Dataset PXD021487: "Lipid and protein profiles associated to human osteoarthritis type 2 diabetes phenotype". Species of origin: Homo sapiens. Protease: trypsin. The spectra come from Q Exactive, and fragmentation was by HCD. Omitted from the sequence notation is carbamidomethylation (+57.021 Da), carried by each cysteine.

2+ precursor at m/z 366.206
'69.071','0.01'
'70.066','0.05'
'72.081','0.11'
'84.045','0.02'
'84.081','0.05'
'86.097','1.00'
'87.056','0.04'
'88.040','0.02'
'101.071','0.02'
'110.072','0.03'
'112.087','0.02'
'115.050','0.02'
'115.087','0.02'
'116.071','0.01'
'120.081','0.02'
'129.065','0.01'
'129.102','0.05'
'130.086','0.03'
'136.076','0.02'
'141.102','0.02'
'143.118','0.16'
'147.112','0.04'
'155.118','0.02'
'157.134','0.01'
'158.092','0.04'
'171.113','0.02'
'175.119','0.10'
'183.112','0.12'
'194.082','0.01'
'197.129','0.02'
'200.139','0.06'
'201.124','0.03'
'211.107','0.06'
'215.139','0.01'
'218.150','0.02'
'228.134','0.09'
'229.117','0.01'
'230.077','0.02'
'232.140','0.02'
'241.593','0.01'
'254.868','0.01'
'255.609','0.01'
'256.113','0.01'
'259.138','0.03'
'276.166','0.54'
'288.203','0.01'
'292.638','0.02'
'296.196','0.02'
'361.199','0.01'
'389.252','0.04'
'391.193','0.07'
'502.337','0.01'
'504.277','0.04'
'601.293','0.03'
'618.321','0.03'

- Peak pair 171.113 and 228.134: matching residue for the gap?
  Here the gap is 57.021, a match for glycine (G) with its residue mass of 57.021.

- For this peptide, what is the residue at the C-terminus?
  Arginine (R)

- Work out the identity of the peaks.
  y1+ +R 175.12, y2+ +T 276.17, y3+ +D 391.19, y4+ +L 504.28, y6+ +GG 618.32, b2+ +LG 171.11, b3+ +G 228.13, y1-NH3+ 158.09, y2-NH3+ 259.14, y6-NH3+ 601.29, a2+ 143.12, a3+ 200.14, GG-CO internal 87.06, GG internal 115.05, LD-CO internal 201.12, LD internal 229.12, imm. L/I 86.10, imm. D 88.04, imm. R-NH3 112.09

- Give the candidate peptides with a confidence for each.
  LGGLDTR
Reliability: probable, 85%

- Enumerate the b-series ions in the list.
  b2 and b3.

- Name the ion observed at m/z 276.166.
  Ion: y2+. m/z: 276.166. Corresponds to the last 2 residues (TR), charge 1+.

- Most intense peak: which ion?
  m/z 86.097 corresponds to imm. L/I, i.e. the immonium ion of leucine or isoleucine.

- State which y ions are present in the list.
  y1, y2, y3, y4 and y6.